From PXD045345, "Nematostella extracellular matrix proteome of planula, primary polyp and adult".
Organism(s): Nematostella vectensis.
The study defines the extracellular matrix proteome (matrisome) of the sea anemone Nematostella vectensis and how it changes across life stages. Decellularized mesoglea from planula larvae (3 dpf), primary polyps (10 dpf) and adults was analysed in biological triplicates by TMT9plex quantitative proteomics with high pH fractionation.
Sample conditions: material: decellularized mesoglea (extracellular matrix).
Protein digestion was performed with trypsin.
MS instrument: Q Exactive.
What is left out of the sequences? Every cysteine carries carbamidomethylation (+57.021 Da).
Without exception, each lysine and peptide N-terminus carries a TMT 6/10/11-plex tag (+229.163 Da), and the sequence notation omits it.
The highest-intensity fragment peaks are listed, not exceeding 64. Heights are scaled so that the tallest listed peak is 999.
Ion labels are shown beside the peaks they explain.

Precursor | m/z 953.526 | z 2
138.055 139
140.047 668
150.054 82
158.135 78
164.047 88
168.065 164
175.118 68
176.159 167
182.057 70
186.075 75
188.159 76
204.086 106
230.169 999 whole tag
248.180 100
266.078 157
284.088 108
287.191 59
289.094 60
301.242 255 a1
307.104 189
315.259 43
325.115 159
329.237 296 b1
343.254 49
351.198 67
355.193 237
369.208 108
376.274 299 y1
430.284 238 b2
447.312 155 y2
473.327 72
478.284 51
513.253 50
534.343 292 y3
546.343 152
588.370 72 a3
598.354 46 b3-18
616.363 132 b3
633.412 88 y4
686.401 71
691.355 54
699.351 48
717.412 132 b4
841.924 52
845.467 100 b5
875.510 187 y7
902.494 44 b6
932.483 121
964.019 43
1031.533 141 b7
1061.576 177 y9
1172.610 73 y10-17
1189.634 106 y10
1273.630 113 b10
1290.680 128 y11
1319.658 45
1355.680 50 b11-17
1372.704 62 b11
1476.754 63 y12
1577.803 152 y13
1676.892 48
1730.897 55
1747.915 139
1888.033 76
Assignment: VTWTQGEGGQVSAK, confident, 99%
Modified residues: only the fixed ones | Intensity explained: 51% | Observed mass: 1905.037 Da